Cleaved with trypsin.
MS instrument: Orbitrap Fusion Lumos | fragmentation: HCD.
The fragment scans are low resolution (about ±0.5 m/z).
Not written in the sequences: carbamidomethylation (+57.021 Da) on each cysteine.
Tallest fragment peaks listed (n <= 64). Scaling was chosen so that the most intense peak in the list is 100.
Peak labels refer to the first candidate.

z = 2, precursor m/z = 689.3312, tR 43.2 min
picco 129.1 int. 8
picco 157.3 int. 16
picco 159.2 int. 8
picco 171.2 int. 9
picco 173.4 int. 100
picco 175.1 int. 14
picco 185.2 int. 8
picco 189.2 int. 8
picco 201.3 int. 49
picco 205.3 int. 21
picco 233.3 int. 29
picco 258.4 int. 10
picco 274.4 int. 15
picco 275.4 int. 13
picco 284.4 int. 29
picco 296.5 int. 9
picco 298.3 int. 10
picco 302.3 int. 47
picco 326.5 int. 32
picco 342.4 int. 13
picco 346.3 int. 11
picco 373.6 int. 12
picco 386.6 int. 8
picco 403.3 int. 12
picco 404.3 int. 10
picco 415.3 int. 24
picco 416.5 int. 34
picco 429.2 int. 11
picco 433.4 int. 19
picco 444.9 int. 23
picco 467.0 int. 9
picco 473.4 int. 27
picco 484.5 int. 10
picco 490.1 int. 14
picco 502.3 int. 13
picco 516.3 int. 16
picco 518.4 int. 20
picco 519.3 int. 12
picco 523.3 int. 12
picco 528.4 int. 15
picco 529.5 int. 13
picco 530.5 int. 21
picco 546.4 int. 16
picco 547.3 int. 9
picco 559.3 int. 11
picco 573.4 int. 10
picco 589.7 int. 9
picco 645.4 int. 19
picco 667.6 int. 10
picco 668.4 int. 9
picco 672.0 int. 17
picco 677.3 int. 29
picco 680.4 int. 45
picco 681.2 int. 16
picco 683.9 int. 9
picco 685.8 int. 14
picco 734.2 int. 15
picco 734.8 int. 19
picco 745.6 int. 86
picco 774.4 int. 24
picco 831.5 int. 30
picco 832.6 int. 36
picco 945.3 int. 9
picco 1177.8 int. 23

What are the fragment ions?
y6 at 745.6, y6(2+) at 373.6, y7 at 832.6, y10 at 1177.8, y10(2+) at 589.7, b2 at 201.3, b3 at 302.3, b4 at 433.4, b5 at 546.4, y2-17 at 258.4, y3-18 at 386.6, b3-18 at 284.4, b4-18 at 415.3, b5-18 at 528.4, a2 at 173.4, a3 at 274.4, a5 at 518.4, precursor-18(2+) at 680.4

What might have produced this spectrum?
TVTMISPEDEQK
Estimated confidence: very high

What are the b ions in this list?
b2, b3, b4 and b5.

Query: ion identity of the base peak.
Ion: a2. m/z: 173.4. Corresponds to the first 2 residues (TV), charge 1+, minus CO.